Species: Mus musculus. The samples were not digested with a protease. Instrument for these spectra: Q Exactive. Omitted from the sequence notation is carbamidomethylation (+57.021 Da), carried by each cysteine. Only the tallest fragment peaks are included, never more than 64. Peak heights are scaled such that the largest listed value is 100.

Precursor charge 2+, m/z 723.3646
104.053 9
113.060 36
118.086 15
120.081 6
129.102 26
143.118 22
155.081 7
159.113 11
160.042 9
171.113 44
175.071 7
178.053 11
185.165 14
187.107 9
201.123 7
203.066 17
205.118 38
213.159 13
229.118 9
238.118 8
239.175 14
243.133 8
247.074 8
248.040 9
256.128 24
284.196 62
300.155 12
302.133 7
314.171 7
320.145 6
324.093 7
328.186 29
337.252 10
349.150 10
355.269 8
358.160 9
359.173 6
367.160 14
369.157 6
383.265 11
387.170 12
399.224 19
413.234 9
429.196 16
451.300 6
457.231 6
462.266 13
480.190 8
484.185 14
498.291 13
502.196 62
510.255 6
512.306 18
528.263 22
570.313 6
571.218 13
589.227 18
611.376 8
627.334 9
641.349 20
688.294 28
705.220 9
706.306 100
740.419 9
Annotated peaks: {"y7": 706.306, "b3": 284.196, "int(PGTMD)": 502.196, "b2": 171.113, "y2": 205.118, "int(LVD)": 328.186, "y7-H2O": 688.294, "int(PGT)": 256.128, "a2": 143.118, "int(PGTMDS)": 589.227, "y1": 118.086, "b5": 498.291, "int(PGTM)": 387.170, "b4": 383.265, "int(DLE)": 358.160, "M immonium": 104.053, "b7": 740.419, "y2-H2O": 187.107, "int(PGT-H2O)": 238.118, "a4": 355.269, "b6": 611.376, "y3-H2O": 302.133, "int(VDLE)": 457.231, "y3": 320.145}
Top hit: AVLVDLEPGTMDSV
Est. probability: 0.99
Not ruled out: none
PTMs: none; Formula: C62H104N14O23S; Theoretical neutral mass: 1444.7119 Da; Matched intensity: 54%; Cleavages seen: 9 of 13; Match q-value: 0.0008; Stretches of unproven order: A1-V2, P8-M11